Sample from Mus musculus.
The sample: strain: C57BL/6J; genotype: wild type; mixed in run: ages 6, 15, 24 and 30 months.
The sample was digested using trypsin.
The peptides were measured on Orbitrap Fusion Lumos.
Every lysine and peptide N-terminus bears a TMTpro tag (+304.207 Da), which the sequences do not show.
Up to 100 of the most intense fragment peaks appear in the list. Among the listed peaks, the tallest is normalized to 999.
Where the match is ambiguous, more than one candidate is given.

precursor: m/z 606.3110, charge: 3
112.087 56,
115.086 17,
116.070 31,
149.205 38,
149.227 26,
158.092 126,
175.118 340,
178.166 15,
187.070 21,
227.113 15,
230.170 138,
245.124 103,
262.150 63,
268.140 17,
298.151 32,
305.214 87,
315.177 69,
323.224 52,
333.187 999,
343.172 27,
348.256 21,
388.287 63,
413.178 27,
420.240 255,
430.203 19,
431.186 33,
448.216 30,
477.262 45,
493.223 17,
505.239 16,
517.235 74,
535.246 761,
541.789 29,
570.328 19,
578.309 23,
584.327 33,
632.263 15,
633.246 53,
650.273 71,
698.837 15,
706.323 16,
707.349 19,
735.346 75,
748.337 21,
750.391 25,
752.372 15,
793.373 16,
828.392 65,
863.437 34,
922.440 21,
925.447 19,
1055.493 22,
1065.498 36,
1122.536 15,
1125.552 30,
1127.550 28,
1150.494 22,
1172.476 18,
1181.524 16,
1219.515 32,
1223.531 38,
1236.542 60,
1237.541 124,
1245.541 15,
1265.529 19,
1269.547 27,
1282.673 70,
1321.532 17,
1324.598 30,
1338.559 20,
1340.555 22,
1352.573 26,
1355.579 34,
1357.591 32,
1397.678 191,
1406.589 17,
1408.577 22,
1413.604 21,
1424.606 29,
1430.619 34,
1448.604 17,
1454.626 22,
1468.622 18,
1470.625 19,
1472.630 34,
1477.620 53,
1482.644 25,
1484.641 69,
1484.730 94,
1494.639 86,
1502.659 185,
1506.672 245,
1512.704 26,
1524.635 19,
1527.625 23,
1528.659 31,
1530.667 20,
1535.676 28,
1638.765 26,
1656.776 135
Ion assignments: 175.118: y1+ +R; 262.150: y2+ +S; 333.187: y3+ +A; 448.216: y4+ +D; 535.246: y5+ +S; 650.273: y6+ +D; 541.789: y7++ +K; 1397.678: y10+ +GEE; 420.240: b1+ +N[+0.9840]; 477.262: b2+ +G; 735.346: b4+ +EE; 584.327: b5++ +K; 1282.673: b6+ +D; 1484.730: b8+ +SD; 158.092: y1-NH3+; 245.124: y2-NH3+; 315.177: y3-H2O+; 430.203: y4-H2O+; 431.186: y4-NH3+; 517.235: y5-H2O+; 632.263: y6-H2O+; 633.246: y6-NH3+; 578.309: a3+; 707.349: a4+; 187.070: int GE; 750.391: int KDSD; 112.087: imm R-NH3; 305.214: whole tag
Plausible peptides:
1. N[+0.9840]GEEKDSDASR	99%
Mods: deamidation on N1; Monoisotopic mass: 1815.9096 Da; Precursor mass error: +0.9 ppm; Source protein: Leiomodin-1 (Lmod1, Q8BVA4); Species: Mus musculus; Order not fixed by the main ion series: none